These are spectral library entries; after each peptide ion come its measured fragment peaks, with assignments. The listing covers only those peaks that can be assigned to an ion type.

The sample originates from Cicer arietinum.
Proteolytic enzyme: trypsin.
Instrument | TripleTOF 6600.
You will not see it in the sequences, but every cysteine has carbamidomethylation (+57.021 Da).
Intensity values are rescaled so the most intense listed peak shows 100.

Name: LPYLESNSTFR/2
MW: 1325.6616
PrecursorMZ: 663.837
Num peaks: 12
183.148 33 a2+
211.143 25 b2+
233.128 33 PY-CO internal
261.122 25 PY internal
374.209 25 b3+
590.279 8 PYLES internal
607.293 42 y10++
711.341 29 y6+
840.387 79 y7+
953.464 100 y8+
1116.529 63 y9+
1213.563 17 y10+
Match confidence: 0.99

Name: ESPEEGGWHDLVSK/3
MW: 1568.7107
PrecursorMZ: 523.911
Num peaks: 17
129.102 23 y1-H2O+
159.090 18 imm W
189.089 12 a2+
199.073 21 b2-H2O+
199.108 12 PE-CO internal
213.159 12 LV internal
216.135 12 y2-H2O+
227.104 21 PE internal
234.148 26 y2+
480.901 12 y13+++
499.757 23 y9++
561.325 12 y5+
564.286 12 y10++
619.789 12 y11-H2O++
628.793 27 y11++
698.388 21 y6+
1353.650 100 y12+
Match confidence: 0.99

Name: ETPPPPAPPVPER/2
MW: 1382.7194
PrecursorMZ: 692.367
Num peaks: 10
175.119 12 y1+
347.699 41 y6++
460.256 24 PPPPA internal
480.274 53 y9++
597.339 18 y5+
765.420 13 y7+
862.485 24 y8+
959.538 24 y9+
1056.577 100 y10+
1153.630 94 y11+
Match confidence: 0.99

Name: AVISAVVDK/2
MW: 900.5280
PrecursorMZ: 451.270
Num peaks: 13
143.117 25 a2+
171.115 19 b2+
201.125 4 IS internal
262.142 4 y2+
357.213 8 y7-H2O++
361.207 16 y3+
366.218 6 y7++
371.231 8 b4+
460.276 6 y4+
531.315 6 y5+
618.352 38 y6+
731.431 100 y7+
830.493 4 y8+
Match confidence: 0.99